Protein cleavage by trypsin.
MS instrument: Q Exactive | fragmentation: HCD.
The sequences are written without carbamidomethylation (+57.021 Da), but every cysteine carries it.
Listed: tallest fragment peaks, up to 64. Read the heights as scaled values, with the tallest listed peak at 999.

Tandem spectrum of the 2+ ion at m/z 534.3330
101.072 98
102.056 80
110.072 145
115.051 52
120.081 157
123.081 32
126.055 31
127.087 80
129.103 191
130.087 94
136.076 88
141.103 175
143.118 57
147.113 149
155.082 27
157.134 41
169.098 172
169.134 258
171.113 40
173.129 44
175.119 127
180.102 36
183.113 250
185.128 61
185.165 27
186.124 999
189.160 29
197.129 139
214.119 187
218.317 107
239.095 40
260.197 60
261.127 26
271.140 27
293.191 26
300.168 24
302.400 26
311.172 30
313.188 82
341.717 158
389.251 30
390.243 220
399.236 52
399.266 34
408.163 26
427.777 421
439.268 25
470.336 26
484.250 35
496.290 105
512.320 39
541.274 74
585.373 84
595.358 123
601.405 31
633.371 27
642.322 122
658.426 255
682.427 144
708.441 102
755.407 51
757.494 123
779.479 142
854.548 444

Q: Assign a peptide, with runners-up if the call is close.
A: {"NVPVGK(gg)VLK": "99%"}

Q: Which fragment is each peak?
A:
* 186.124 = a2
* 854.548 = y7
* 427.777 = y7(2+)
* 658.426 = y5
* 129.103 = y1-H2O
* 214.119 = b2
* 147.113 = y1
* 757.494 = y6
* 595.358 = int PVGK(gg)V
* 496.290 = int PVGK(gg)
* 708.441 = int PVGK(gg)VL
* 130.087 = y1-NH3
* 260.197 = y2
* 399.236 = int VGK(gg)
* 512.320 = int GK(gg)VL
* 601.405 = y4
* 311.172 = b3
Further peaks fit a co-eluting peptide: IAQITGPPDR, 2+, precursor 534.30. Ions: y1 175.119, b2 185.128, b3 313.188, y4 484.250, y5 541.274, y6 642.322, y7 755.407